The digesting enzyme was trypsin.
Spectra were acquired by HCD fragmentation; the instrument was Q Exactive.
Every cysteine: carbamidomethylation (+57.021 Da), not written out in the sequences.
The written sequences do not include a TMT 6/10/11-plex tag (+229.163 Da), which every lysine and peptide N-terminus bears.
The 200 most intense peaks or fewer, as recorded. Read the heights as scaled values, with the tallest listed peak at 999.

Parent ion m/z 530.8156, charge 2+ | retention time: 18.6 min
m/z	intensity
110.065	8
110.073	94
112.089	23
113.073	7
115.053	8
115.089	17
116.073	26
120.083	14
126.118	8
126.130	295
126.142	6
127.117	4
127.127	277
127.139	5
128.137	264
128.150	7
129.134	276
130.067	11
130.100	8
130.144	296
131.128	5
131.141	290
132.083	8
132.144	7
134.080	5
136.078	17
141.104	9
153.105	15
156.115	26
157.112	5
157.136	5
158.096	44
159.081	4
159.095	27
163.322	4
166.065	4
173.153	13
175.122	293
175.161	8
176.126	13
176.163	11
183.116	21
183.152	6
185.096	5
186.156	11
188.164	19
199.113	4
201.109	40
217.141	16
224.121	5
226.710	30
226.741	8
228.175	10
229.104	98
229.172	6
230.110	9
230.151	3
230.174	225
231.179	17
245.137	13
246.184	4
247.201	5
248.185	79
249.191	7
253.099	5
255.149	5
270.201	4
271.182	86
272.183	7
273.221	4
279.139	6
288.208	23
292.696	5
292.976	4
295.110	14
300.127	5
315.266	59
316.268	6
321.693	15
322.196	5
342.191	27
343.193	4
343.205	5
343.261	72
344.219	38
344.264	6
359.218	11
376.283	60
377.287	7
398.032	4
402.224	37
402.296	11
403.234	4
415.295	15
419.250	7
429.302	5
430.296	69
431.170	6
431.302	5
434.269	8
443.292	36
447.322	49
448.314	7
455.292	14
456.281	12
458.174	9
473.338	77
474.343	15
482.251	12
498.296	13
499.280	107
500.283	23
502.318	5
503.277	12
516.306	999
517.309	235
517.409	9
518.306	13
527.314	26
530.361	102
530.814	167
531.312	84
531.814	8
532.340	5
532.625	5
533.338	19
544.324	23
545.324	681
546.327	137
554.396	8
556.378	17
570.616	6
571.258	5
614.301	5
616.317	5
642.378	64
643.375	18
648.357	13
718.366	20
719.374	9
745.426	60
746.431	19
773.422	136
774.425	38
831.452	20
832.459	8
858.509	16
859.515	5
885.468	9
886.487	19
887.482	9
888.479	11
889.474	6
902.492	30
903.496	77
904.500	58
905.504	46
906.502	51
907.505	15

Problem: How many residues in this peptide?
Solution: The peptide has 7 residues.

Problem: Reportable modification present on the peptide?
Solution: No.

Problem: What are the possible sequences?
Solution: LSDPMIR
ID confidence: secure

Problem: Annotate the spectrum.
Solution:
mz,ion
112.089,imm. R-NH3
126.118,tag reporter
126.130,tag reporter
127.127,tag reporter
127.139,tag reporter
128.137,tag reporter
129.134,tag reporter
130.144,tag reporter
131.141,tag reporter
132.144,tag reporter isotope
157.112,y1-H2O
158.096,y1-NH3
175.122,y1
176.126,y1 isotope
201.109,internal PM-CO
217.141,internal MI-CO
229.104,internal PM
230.110,internal PM isotope
230.174,cleaved tag
231.179,cleaved tag isotope
245.137,internal MI
270.201,y2-H2O
271.182,y2-NH3
272.183,y2-NH3 isotope
288.208,y2
300.127,internal SDP
315.266,a1
316.268,a1 isotope
342.191,internal PMI
343.193,internal PMI isotope
343.261,b1
344.264,b1 isotope
402.224,y3-NH3
402.296,a2
403.234,y3-NH3 isotope
419.250,y3
430.296,b2
431.170,internal SDPM
431.302,b2 isotope
498.296,y4-H2O
499.280,y4-NH3
500.283,y4-NH3 isotope
516.306,y4
517.309,y4 isotope
518.306,y4 2nd isotope
527.314,b3-H2O
530.814,parent++
531.312,parent++ isotope
531.814,parent++ 2nd isotope
545.324,b3
546.327,b3 isotope
642.378,b4
643.375,b4 isotope
718.366,y6
719.374,y6 isotope
745.426,a5
746.431,a5 isotope
773.422,b5
774.425,b5 isotope

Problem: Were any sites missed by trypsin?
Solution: No missed cleavages.